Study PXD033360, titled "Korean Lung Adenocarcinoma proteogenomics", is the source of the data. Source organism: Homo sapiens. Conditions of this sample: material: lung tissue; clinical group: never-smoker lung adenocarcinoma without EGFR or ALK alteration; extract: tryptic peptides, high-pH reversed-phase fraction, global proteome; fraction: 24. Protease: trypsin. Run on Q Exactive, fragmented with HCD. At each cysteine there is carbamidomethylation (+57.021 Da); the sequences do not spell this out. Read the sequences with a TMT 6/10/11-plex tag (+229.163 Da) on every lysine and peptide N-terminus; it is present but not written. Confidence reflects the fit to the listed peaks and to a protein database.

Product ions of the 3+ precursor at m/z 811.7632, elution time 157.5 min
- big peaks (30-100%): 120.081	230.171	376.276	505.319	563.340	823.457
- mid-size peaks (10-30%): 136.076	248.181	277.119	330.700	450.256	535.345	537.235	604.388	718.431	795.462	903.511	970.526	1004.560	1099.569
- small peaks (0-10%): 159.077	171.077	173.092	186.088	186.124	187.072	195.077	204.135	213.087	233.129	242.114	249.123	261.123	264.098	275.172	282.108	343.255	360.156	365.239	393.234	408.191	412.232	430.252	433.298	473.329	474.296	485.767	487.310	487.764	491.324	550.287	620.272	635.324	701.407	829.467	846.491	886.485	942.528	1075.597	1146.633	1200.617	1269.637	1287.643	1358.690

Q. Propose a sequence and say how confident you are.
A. YGIPYFETSAATGQNVEK, probability 99%

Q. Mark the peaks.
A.
* 120.081 = immonium F
* 136.076 = immonium Y
* 159.077 = int SA
* 173.092 = int AT
* 186.088 = int GQ
* 230.171 = tag ion
* 233.129 = int PY-CO
* 249.123 = int FE-CO
* 261.123 = int PY
* 277.119 = int FE
* 365.239 = a1
* 376.276 = y1
* 393.234 = b1
* 408.191 = int PYF
* 450.256 = b2
* 487.310 = y2-H2O
* 505.319 = y2
* 535.345 = a3
* 537.235 = int PYFE
* 563.340 = b3
* 604.388 = y3
* 701.407 = y4-NH3
* 718.431 = y4
* 795.462 = a5
* 823.457 = b5
* 829.467 = y5-NH3
* 846.491 = y5
* 886.485 = y6-NH3
* 903.511 = y6
* 942.528 = a6
* 970.526 = b6
* 1004.560 = y7
* 1075.597 = y8
* 1099.569 = b7
* 1146.633 = y9
* 1200.617 = b8
* 1269.637 = b9-H2O
* 1287.643 = b9
* 1358.690 = b10

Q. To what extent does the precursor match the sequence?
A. A theoretical m/z of 811.7616 puts the error at +2.0 ppm.

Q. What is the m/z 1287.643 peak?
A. What appears at m/z 1287.643 is b9, namely the first 9 residues (YGIPYFETS), charge 1+.

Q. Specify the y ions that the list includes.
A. y1, y2, y3, y4, y5, y6, y7, y8 and y9.

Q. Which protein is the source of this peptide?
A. Ras-related protein Rab-27B (RAB27B, O00194), residues 155 to 172.